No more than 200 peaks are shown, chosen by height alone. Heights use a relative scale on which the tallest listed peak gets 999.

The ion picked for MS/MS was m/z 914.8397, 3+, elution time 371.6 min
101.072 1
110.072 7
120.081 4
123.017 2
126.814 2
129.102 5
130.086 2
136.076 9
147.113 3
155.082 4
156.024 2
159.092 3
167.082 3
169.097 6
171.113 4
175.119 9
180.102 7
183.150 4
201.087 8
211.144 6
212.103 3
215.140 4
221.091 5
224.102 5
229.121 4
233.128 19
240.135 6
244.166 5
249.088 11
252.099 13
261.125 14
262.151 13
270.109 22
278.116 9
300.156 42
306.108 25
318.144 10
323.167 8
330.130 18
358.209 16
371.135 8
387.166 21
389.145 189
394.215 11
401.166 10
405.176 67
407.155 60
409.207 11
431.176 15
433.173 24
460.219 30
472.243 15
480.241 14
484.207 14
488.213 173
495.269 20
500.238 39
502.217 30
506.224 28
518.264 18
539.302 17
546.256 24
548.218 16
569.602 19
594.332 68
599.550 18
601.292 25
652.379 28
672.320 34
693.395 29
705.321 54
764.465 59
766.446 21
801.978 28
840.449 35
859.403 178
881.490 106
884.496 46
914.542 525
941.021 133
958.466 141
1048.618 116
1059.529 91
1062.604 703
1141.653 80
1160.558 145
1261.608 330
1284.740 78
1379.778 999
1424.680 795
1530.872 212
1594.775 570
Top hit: (fo)-GYGTVIPPQASLVFHVLLIDVHNPK (doubtful, 35%)
Matched peaks: 101.072 imm Q | 110.072 imm H | 120.081 imm F | 129.102 y1-H2O | 130.086 y1-NH3 | 136.076 imm Y | 147.113 y1 | 221.091 a2 | 244.166 y2 | 249.088 b2 | 278.116 a3 | 306.108 b3 | 358.209 y3 | 389.145 b4-H2O | 407.155 b4 | 488.213 b5-H2O | 495.269 y4 | 506.224 b5 | 594.332 y5 | 601.292 b6-H2O | 1048.618 y9 | 1062.604 y19^2 | 1284.740 y11 | 1530.872 y13

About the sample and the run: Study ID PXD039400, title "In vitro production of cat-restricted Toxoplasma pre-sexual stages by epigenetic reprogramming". Organisms in this study: Homo sapiens and Toxoplasma gondii RH. Cleavage enzyme: trypsin. Instrument | Q Exactive HF.